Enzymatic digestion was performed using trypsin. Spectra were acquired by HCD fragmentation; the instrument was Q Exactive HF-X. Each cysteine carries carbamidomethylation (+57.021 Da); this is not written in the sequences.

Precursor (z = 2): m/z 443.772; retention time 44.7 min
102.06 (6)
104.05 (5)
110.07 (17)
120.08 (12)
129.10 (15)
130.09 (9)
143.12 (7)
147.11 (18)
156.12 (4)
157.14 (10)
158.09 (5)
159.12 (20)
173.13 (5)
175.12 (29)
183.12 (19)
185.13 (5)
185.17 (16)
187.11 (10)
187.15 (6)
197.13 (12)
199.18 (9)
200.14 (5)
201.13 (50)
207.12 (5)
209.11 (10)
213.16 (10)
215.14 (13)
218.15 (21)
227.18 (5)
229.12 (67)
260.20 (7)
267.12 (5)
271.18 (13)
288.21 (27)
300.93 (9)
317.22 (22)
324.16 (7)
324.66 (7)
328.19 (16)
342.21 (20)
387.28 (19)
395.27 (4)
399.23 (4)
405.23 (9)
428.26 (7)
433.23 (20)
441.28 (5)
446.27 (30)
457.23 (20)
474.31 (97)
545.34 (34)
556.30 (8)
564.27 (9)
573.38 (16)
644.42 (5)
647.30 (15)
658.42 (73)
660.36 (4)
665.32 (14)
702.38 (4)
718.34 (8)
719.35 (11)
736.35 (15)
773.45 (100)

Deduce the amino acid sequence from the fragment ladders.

For the precursor at m/z 443.772 in charge state 2+, the neutral mass is 885.529 Da.

y ions, from the C-terminus, starting at water plus a proton (19.018):
y1 147.11: +128.09 = K
y2 218.15: +71.04 = A
y3 317.22: +99.07 = V
y4 446.27: +129.05 = E
y5 545.34: +99.07 = V
y6 658.42: +113.08 = L/I
y7 773.45: +115.03 = D
Gap from the last y ion to MH+: 113.09 = L/I

b-ion ladder, read starting at the N-terminus, from a single proton (1.007):
b2 229.12: +228.11 = a gap that could be D + L/I, or E + V, or M + P
b3 342.21: +113.09 = L/I
b4 441.28: +99.07 = V

We match the spectrum to IDLVEVAK, calculated mass 885.517 Da. The mass differences alone cannot distinguish L from I.

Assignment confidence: confident
Fragment assignments: 102.06 imm. E, 129.10 y1-H2O, 130.09 y1-NH3, 147.11 y1, 185.17 internal-LV-CO, 200.14 y2-H2O, 201.13 a2, 213.16 internal-LV, 218.15 y2, 229.12 b2, 317.22 y3, 328.19 internal-DLV, 342.21 b3, 399.23 internal-VEVA, 428.26 y4-H2O, 441.28 b4, 446.27 y4, 457.23 internal-DLVE, 545.34 y5, 658.42 y6, 773.45 y7
Probably mixed in: ELAHMTAVSVLR (3+), giving 175.12 y1, 288.21 y2, 387.28 y3, 474.31 y4, 573.38 y5, 644.42 y6